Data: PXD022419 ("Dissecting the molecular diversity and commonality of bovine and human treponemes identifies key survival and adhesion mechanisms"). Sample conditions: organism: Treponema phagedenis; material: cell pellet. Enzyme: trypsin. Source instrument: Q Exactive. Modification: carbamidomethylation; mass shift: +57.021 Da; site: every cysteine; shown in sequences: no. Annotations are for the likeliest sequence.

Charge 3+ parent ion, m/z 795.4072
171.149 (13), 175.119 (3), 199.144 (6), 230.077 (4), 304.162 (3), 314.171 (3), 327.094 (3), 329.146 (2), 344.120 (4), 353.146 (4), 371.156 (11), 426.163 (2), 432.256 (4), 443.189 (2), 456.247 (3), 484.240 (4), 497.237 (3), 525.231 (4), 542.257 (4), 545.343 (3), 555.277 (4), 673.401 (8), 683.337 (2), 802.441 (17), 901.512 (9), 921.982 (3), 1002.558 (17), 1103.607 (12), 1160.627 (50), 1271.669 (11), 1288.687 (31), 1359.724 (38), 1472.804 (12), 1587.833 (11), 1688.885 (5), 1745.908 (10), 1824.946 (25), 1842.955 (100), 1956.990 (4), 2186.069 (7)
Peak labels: [(175.119, "y1 +R"), (304.162, "y2 +E"), (432.256, "y3 +K"), (545.343, "y4 +L"), (673.401, "y5 +Q"), (802.441, "y6 +E"), (901.512, "y7 +V"), (1002.558, "y8 +T"), (1103.607, "y9 +T"), (1160.627, "y10 +G"), (1288.687, "y11 +Q"), (1359.724, "y12 +A"), (1472.804, "y13 +L"), (1587.833, "y14 +D"), (1688.885, "y15 +T"), (1745.908, "y16 +G"), (1842.955, "y17 +P"), (921.982, "y17²⁺"), (1956.990, "y18 +N"), (2186.069, "y20 +DN"), (199.144, "b2 +VV"), (314.171, "b3 +D"), (542.257, "b5 +NN"), (1271.669, "y11-NH3"), (1824.946, "y17-H2O"), (525.231, "b5-NH3"), (171.149, "a2"), (230.077, "internal DN"), (329.146, "internal VDN"), (344.120, "internal DNN"), (371.156, "internal PGTD"), (443.189, "internal VDNN"), (484.240, "internal PGTDL"), (555.277, "internal PGTDLA")]
Likeliest peptide: VVDNNPGTDLAQGTTVEQLKER
Conf.: 0.99
Could also be: none in contention
Molecular formula: C99H166N30O38 | Error: +0.8 ppm | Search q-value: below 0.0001 | Residues whose order the peaks leave open: none